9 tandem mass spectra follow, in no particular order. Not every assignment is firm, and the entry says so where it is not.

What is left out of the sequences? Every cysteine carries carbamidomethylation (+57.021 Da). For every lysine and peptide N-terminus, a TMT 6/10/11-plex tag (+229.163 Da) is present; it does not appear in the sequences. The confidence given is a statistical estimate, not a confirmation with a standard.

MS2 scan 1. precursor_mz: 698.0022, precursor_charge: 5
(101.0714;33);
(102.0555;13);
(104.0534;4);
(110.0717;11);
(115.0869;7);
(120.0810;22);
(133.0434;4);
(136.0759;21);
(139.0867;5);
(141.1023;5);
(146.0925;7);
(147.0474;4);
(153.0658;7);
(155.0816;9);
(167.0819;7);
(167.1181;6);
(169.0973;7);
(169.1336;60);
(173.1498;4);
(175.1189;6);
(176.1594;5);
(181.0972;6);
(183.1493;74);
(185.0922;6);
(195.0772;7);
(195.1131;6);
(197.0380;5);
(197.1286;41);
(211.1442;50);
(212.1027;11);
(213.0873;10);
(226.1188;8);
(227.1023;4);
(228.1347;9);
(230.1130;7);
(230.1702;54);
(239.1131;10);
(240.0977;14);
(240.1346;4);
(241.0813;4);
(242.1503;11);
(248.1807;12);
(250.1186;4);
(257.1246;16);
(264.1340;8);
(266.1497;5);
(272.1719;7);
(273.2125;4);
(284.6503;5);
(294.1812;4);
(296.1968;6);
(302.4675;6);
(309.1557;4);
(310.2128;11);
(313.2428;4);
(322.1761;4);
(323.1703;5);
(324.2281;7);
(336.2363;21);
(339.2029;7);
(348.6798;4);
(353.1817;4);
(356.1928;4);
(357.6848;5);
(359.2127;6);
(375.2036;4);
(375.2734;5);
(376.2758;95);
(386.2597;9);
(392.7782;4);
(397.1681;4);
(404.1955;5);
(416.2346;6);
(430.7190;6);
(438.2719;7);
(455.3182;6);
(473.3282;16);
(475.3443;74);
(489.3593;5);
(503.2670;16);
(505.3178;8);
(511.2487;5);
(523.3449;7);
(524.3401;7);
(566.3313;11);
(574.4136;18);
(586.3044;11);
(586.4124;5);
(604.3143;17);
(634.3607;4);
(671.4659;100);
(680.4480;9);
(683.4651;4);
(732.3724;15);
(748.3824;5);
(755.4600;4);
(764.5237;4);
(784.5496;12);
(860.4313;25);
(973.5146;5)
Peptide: unknown

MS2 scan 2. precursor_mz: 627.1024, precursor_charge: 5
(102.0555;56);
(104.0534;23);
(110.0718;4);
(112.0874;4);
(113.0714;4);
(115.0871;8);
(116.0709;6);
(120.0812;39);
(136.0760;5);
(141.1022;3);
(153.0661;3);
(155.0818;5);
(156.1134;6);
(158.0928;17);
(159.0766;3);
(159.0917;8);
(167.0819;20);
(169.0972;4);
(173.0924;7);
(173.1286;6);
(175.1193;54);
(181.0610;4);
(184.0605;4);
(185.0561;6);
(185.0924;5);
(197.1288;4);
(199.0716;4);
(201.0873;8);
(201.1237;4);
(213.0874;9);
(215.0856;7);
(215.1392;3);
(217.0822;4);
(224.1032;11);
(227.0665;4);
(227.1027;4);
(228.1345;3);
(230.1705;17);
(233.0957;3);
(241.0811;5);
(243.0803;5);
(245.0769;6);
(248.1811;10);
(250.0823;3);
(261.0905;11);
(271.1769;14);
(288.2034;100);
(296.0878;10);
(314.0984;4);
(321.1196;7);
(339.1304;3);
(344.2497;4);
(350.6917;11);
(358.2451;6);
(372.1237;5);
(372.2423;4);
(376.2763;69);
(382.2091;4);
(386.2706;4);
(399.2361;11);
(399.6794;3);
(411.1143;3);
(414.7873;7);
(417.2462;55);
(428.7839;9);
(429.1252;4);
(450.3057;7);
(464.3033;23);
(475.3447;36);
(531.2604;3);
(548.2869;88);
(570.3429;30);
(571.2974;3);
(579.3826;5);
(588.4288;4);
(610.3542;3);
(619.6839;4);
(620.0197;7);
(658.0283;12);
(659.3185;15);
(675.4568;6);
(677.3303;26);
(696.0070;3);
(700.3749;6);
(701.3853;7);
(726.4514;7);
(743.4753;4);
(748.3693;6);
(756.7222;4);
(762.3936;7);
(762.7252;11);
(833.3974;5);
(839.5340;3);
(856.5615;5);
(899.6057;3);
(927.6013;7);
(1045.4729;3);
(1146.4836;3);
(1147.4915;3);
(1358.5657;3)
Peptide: RPLFLAPDFDRWLDES[+79.9663]DAEMELR via the M+1 peak
Estimated confidence: 0.99
Not ruled out: none
Modifications: phosphorylation on S16
Share of listed intensity explained: 66%
Order taken from the database: P2-F4, P7-D8, F9-D10, R11-L13, E15-D17
Identified fragments: 102.0555: imm. E, 104.0534: imm. M, 112.0874: imm. R-17, 120.0812: imm. F, 141.1022: internal AP-28, 158.0928: y1-17, 159.0917: imm. W, 169.0972: internal AP, 173.0924: internal AE-28, 175.1193: y1, 185.0924: internal PD-28, 201.0873: internal AE, 213.0874: internal PD, 217.0822: internal DE-28, 227.0665: internal DE-18, 230.1705: intact tag, 233.0957: internal EM-28, 243.0803: internal EM-18, 245.0769: internal DE, 261.0905: internal EM, 271.1769: y2-17, 288.2034: y2, 372.2423: b4^2, 386.2706: b1, 399.2361: y3-18, 417.2462: y3, 428.7839: b5^2, 464.3033: b6^2, 531.2604: y4-17, 548.2869: y4, 570.3429: b8^2, 571.2974: internal DRWL, 579.3826: b3-17, 619.6839: b13^3, 620.0197: b13^3 M+1, 658.0283: b14^3, 659.3185: y5-18, 677.3303: y5, 701.3853: b10^2, 726.4514: b4-17, 743.4753: b4, 748.3693: y6, 839.5340: b5-17, 856.5615: b5, 899.6057: a6, 927.6013: b6

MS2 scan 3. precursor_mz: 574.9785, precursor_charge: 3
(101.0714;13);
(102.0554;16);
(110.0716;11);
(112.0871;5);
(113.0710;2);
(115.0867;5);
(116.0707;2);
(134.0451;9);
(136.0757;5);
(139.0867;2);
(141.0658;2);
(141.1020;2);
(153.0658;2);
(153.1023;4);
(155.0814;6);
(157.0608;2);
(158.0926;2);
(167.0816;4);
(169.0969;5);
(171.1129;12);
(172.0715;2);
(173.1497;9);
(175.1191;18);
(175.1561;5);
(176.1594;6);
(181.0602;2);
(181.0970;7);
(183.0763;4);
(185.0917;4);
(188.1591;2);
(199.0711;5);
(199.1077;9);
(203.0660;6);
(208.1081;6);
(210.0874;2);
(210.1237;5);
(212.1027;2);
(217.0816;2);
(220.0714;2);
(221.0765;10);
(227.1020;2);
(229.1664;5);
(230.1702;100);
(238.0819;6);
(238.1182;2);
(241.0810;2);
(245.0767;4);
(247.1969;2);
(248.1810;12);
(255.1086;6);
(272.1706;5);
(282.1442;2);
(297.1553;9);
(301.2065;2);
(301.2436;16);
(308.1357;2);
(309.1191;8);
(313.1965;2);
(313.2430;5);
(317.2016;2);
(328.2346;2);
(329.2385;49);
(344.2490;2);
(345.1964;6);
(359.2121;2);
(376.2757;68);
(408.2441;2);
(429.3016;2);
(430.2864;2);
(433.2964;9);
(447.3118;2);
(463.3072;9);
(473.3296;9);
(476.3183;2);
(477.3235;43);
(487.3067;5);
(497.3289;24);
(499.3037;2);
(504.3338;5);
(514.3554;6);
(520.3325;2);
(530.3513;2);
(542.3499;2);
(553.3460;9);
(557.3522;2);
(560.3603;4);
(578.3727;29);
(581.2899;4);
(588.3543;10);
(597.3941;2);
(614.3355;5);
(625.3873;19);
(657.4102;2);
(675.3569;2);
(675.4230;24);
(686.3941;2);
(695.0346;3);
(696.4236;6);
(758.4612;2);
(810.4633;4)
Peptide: VPAQANGT[+79.9663]PTTK
Estimated confidence: 0.99
Not ruled out: none
Modifications: phosphorylation on T8
Error: +1.0 ppm
Share of listed intensity explained: 53%
Order taken from the database: P2-A3, G7-T8
Identified fragments: 101.0714: imm. Q, 230.1702: intact tag, 297.1553: internal PAQ, 301.2436: a1, 329.2385: b1, 376.2757: y1, 408.2441: y6-98^2, 477.3235: y2, 497.3289: b3, 560.3603: y3-18, 578.3727: y3, 597.3941: a4, 625.3873: b4, 657.4102: y4-18, 675.4230: y4, 696.4236: b5, 758.4612: y5-98, 810.4633: b6

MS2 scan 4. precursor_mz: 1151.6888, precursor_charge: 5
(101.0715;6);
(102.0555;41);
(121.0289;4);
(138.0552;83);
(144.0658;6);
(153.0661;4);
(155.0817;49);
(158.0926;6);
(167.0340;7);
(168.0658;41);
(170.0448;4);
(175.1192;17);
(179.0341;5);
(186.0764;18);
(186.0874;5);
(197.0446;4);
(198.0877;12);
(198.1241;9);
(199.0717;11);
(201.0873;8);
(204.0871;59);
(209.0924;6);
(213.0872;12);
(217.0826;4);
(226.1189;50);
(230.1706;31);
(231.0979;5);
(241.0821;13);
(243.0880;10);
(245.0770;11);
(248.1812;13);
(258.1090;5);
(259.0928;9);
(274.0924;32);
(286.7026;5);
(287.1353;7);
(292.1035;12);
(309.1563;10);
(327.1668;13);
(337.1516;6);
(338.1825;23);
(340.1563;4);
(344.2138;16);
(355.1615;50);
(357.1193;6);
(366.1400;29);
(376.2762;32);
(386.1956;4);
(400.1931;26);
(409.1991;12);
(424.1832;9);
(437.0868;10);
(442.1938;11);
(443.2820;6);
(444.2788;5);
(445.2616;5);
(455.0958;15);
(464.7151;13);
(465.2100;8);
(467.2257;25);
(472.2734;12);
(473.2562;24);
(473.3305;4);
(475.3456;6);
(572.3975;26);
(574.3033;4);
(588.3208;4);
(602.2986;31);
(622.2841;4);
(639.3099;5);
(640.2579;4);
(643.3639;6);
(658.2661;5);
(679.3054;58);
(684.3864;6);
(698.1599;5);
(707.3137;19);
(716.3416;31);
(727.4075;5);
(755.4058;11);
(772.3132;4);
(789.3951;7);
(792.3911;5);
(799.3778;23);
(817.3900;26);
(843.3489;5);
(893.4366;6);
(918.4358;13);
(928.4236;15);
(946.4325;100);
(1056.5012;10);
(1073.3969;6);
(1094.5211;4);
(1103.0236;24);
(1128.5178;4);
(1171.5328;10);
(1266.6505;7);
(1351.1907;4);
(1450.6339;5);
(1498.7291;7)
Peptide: unidentified

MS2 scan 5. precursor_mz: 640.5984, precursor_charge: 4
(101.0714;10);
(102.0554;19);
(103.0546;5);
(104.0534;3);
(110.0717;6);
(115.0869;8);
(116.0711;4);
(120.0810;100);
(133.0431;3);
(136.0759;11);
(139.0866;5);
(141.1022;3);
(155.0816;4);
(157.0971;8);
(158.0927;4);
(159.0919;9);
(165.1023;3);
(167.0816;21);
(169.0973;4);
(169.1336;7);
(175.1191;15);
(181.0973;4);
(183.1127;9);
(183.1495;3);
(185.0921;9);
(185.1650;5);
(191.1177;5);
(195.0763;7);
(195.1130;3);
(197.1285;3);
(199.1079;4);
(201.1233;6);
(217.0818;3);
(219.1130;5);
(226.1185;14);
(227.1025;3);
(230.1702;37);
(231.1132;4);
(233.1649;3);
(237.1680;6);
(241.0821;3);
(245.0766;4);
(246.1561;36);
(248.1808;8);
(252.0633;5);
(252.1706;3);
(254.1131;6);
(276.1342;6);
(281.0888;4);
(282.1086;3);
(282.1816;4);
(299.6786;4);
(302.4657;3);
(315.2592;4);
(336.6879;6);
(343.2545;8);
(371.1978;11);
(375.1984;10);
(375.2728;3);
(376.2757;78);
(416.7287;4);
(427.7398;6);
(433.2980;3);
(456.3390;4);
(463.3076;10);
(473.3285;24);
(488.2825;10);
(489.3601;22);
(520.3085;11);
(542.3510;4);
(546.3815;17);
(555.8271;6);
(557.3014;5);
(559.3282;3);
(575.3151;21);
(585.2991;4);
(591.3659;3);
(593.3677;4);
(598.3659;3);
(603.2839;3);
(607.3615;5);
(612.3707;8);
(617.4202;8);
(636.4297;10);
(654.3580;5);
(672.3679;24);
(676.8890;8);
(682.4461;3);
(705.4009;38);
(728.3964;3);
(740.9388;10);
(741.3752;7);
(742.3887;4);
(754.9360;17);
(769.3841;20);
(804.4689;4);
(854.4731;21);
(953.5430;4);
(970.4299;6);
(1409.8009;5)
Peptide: LLSRPQDALEGVVLS[+79.9663]PSLEAR
Estimated confidence: 0.99
Not ruled out: none
Modifications: phosphorylation on S15
Error: -1.1 ppm
Share of listed intensity explained: 37%
Order taken from the database: S3-D7, L14-S15
Identified fragments: 101.0714: imm. Q, 102.0554: imm. E, 158.0927: y1-17, 175.1191: y1, 230.1702: intact tag, 246.1561: y2, 315.2592: a1, 336.6879: y6^2, 343.2545: b1, 371.1978: y7-98^2, 375.1984: y3, 427.7398: y8-98^2, 456.3390: b2, 488.2825: y4, 520.3085: b7^2, 555.8271: b8^2, 557.3014: y5-18, 575.3151: y5, 612.3707: b9^2, 654.3580: y6-18, 672.3679: y6, 676.8890: b10^2, 682.4461: b4-17, 705.4009: b11^2, 754.9360: b12^2, 804.4689: b13^2, 854.4731: y8-98, 953.5430: y9-98, 1409.8009: b11

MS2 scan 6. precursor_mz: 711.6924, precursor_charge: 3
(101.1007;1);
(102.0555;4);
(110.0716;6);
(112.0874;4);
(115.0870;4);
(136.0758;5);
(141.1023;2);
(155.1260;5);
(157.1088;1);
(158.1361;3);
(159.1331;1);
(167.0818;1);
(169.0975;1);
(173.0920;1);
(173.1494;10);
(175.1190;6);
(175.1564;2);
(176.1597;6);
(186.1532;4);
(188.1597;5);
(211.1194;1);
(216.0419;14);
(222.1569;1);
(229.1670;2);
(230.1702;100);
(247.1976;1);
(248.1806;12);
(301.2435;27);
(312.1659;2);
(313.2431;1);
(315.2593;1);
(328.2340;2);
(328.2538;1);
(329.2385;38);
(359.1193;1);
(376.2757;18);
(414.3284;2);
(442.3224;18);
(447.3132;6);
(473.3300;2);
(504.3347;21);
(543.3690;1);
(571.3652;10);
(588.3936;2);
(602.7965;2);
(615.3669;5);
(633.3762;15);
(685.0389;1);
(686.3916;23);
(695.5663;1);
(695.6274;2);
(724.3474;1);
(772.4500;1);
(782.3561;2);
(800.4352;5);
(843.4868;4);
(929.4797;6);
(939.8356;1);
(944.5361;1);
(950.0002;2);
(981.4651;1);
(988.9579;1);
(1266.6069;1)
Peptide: VIEDNEY[+79.9663]TAREGAK
Estimated confidence: 0.60
Not ruled out: VIEDNEYT[+79.9663]AREGAK - 0.40
Same sequence; the site is what is uncertain.
Identified fragments, taking the likeliest candidate: 102.0555: imm. E, 112.0874: imm. R-17, 136.0758: imm. Y, 173.0920: internal TA, 216.0419: imm. Y(ph), 230.1702: intact tag, 301.2435: a1, 329.2385: b1, 359.1193: internal EDN, 376.2757: y1, 414.3284: a2, 442.3224: b2, 447.3132: y2, 504.3347: y3, 543.3690: a3, 571.3652: b3, 602.7965: y8^2, 615.3669: y4-18, 633.3762: y4, 686.3916: b4, 724.3474: y10^2, 772.4500: y5-17, 800.4352: b5, 843.4868: y6-17, 929.4797: b6, 944.5361: y7-17

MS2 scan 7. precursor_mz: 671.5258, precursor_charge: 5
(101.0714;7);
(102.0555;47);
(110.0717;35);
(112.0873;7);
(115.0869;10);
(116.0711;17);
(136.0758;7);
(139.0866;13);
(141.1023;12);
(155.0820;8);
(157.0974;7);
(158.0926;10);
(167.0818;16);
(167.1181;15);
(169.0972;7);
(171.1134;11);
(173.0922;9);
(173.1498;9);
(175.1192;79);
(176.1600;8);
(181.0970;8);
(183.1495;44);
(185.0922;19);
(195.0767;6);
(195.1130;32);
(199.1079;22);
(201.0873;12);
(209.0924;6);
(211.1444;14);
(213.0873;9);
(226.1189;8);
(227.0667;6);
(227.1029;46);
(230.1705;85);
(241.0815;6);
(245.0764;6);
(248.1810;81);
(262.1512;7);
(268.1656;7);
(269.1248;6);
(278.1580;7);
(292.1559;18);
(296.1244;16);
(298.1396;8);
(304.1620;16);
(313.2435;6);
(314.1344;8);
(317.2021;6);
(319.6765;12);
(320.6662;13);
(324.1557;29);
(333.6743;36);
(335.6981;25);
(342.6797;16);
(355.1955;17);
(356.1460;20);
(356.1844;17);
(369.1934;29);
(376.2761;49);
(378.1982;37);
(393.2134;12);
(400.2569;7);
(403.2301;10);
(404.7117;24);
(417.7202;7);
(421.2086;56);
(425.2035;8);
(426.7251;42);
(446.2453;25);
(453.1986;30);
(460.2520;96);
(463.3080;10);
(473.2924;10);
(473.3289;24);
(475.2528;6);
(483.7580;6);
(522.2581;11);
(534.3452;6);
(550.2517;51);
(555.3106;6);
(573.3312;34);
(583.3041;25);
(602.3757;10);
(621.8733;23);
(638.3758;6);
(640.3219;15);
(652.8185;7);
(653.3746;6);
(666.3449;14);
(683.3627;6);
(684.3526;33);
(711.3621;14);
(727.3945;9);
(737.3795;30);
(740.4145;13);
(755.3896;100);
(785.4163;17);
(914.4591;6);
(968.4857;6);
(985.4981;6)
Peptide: not identified

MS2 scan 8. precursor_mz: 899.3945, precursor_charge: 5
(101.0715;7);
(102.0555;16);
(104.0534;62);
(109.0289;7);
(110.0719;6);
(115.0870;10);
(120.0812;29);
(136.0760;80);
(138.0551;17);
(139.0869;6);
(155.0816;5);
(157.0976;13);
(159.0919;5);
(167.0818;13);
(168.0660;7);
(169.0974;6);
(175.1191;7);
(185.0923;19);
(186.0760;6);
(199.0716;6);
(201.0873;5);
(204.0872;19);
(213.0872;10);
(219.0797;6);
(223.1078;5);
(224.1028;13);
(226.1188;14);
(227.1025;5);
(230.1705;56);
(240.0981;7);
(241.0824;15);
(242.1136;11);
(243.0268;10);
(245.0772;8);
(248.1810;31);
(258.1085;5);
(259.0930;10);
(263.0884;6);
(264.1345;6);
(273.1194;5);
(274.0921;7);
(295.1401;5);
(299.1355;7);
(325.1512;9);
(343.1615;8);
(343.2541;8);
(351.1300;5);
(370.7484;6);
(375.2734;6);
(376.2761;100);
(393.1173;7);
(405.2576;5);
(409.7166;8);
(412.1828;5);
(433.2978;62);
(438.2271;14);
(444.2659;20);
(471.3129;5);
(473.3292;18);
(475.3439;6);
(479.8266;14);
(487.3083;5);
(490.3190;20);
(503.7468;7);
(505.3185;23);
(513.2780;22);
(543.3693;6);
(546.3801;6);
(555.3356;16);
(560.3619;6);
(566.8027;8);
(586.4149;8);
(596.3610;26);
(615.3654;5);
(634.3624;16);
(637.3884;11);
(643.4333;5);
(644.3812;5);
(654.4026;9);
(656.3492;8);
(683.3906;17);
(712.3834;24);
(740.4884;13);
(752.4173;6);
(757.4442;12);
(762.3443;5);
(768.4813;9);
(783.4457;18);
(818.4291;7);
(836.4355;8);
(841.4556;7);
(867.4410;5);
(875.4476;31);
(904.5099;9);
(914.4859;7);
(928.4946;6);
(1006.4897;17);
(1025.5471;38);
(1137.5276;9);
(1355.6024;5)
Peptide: unassigned

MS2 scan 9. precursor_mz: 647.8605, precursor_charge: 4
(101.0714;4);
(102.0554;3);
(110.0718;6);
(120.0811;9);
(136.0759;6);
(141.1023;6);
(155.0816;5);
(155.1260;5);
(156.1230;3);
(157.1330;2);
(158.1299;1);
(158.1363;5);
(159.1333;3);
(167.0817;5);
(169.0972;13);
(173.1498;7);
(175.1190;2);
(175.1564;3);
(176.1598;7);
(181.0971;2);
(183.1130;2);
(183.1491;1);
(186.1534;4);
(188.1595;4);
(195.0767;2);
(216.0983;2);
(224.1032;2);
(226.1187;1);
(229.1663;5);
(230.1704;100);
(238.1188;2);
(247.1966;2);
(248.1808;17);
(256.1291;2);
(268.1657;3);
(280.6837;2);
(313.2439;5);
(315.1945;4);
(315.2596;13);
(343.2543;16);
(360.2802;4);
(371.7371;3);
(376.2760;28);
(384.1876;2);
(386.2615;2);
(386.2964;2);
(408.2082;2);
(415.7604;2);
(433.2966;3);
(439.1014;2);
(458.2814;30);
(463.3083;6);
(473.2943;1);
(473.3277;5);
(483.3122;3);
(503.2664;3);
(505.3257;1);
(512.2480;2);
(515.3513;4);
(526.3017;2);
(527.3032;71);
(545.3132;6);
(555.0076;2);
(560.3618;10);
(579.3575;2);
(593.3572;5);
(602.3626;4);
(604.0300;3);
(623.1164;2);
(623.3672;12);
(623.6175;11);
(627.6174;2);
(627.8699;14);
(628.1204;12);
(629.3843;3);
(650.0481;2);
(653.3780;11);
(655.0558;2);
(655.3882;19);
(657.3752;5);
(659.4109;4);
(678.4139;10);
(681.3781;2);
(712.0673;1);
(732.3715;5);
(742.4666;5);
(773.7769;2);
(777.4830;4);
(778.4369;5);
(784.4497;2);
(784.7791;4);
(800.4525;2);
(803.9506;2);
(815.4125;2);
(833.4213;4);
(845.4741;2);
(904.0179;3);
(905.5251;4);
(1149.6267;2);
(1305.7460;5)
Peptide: no reliable match

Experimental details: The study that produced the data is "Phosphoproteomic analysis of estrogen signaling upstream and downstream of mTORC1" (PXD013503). Sample source (organism): Homo sapiens. The measurements were made on Q Exactive.